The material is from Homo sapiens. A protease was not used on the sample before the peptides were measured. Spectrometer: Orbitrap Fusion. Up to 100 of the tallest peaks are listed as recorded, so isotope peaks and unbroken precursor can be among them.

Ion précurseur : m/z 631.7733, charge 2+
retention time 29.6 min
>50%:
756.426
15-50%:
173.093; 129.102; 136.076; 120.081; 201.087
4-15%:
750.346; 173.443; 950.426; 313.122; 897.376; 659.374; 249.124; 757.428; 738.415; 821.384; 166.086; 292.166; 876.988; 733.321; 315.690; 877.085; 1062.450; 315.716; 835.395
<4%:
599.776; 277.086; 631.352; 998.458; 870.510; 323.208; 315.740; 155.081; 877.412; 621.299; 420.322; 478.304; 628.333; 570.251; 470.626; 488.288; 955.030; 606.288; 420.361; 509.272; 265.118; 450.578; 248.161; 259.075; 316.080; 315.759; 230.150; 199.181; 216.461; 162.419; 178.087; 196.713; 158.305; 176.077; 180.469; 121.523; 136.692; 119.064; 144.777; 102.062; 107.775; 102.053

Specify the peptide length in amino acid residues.
The peptide is 10 residues long.

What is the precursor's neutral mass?
From (m/z − 1.00728) × 2 we get 1261.532 Da.

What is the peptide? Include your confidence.
AEYKNTNEM(ox)F
ID confidence: 99%

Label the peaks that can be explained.
120.081 = Imm-F | 136.076 = Imm-Y | 166.086 = y1 | 173.093 = a2 | 201.087 = b2 | 249.124 = y2-CH4SO | 313.122 = y2 | 599.776 = precursor-CH4SO 2+ | 606.288 = b5 | 821.384 = b7 | 835.395 = y7-CH4SO | 950.426 = b8 | 998.458 = y8-CH4SO | 1062.450 = y8

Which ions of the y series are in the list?
y1, y2 and y8.